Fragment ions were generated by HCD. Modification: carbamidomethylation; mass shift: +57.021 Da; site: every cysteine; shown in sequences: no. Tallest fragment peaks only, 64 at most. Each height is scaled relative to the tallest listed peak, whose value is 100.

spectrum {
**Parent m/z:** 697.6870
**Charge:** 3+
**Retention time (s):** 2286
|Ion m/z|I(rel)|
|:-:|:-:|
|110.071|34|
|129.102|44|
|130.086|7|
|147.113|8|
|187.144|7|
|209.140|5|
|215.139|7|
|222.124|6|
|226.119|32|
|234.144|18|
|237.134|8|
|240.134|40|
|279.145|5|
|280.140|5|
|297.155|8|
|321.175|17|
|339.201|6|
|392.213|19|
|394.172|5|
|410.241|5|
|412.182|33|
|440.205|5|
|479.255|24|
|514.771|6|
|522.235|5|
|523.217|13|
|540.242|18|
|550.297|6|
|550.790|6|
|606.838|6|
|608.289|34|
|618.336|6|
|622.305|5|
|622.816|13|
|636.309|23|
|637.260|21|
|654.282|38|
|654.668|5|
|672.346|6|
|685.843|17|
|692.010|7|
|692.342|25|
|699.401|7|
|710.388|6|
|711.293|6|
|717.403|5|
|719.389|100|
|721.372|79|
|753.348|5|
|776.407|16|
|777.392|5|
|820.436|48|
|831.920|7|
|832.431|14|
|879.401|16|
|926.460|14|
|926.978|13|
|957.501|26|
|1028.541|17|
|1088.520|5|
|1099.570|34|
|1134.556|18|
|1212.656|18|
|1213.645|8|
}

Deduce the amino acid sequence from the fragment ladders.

Converting the precursor at m/z 697.6870 (3+) to neutral mass gives 2090.039 Da.

The y-ion series, read from the C-terminus, with a start of 19.018 (water plus a proton):
y1 147.113: +128.095 = K
y2 234.144: +87.031 = S
y3 321.175: +87.031 = S
y4 392.213: +71.038 = A
y6 608.289: +216.076 = tentatively D + T, or E + S, order unknown
y7 721.372: +113.083 = L/I
y8 820.436: +99.064 = V
y9 957.501: +137.065 = H
y10 1028.541: +71.040 = A
y11 1099.570: +71.029 = A
y12 1212.656: +113.086 = L/I
From the final y ion to the whole peptide (MH+): 878.39 = a gap (residues unknown)

Start at 1.007 (a proton) and follow the b series from the N-terminus:
b(n) 240.134: +239.127 = a gap (residues unknown)
b(n) 297.155: +57.021 = G
b(n) 412.182: +115.027 = D
b(n) 540.242: +128.060 = Q
b(n) 654.282: +114.040 = N
b(n) 879.401: +225.119 = tentatively P + Q, order unknown
b(n) 1134.556: +255.155 = tentatively R + V, order unknown

So far the sequence reads {239.127}GDQN{225.119}LAAHVL{216.076}ASSK, with masses in place of the unread parts. Each L may be isoleucine.

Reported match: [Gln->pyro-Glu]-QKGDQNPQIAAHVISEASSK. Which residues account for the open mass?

Gap 239.127 -> [Gln->pyro-Glu]-QK (239.127)
Gap 225.119 -> PQ (225.111)
Gap 216.076 -> SE (216.075)
Its calculated mass is 2090.039 Da, and the precursor gives 2090.039.

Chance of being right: 0.99
Fragment matches: 719.389 is y14^2; 721.372 is y7; 820.436 is y8; 129.102 is y1-H2O; 240.134 is b2; 654.282 is b6; 608.289 is y6; 1099.570 is y11; 110.071 is imm(H); 412.182 is b4; 226.119 is internal PQ; 957.501 is y9; 479.255 is y9^2; 636.309 is b12^2; 637.260 is b6-NH3; 392.213 is y4; 1212.656 is y12; 1134.556 is b11; 540.242 is b5; 234.144 is y2; 685.843 is b13^2; 1028.541 is y10; 321.175 is y3; 776.407 is y15^2; 879.401 is b8; 926.460 is y18^2; 523.217 is b5-NH3; 297.155 is b3; 147.113 is y1; 237.134 is internal HV; 831.920 is y16-NH3^2; 130.086 is y1-NH3; 692.010 is prec-NH3^3; 606.838 is y12^2; 514.771 is y10^2; 339.201 is internal PQI; 618.336 is internal PQIAAH; 550.297 is y11^2; 710.388 is y14-H2O^2; 222.124 is b2-H2O; 522.235 is b5-H2O; 440.205 is b8^2; 777.392 is b15-NH3^2; 209.140 is internal HV-CO; 410.241 is internal PQIA; 394.172 is b4-H2O; 280.140 is internal AAH; 279.145 is b3-H2O